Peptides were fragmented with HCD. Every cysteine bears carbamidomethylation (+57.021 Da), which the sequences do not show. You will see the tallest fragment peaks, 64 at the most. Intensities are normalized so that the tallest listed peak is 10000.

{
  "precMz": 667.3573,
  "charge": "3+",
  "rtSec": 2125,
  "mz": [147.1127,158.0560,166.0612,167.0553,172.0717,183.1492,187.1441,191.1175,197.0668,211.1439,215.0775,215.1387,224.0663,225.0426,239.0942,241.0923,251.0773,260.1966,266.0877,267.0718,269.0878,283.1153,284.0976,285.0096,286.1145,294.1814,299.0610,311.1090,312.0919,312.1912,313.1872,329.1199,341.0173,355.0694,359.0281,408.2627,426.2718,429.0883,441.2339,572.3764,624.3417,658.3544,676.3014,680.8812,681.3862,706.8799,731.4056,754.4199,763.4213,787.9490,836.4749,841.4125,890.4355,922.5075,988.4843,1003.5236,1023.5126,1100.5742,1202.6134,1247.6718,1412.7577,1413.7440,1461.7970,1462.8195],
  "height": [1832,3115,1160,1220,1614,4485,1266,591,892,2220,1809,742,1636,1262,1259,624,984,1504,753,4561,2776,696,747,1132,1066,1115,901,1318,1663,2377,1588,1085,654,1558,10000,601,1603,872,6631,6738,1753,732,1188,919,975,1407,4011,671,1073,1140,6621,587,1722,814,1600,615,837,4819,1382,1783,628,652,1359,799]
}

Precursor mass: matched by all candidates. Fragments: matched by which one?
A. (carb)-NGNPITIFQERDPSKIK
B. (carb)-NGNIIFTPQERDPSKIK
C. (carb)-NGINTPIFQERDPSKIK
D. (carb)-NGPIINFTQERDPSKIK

Option: A; peptide: (carb)-NGNPITIFQERDPSKIK. Totals of matched b and y ions: 13 for A, 7 for B, 8 for C and 5 for D.

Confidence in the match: 99%
Peak identities:
* 147.1127 = y1
* 260.1966 = y2
* 572.3764 = y5
* 1247.6718 = y10
* 624.3417 = y10++
* 680.8812 = y11++
* 1461.7970 = y12
* 731.4056 = y12++
* 787.9490 = y13++
* 836.4749 = y14++
* 158.0560 = b1
* 215.0775 = b2
* 329.1199 = b3
* 197.0668 = b2-H2O
* 311.1090 = b3-H2O
* 312.0919 = b3-NH3
* 294.1814 = int(PIT-H2O)
* 312.1912 = int(PIT)
* 313.1872 = int(PSK)
* 426.2718 = int(PSKI)
* 681.3862 = y11++ isotope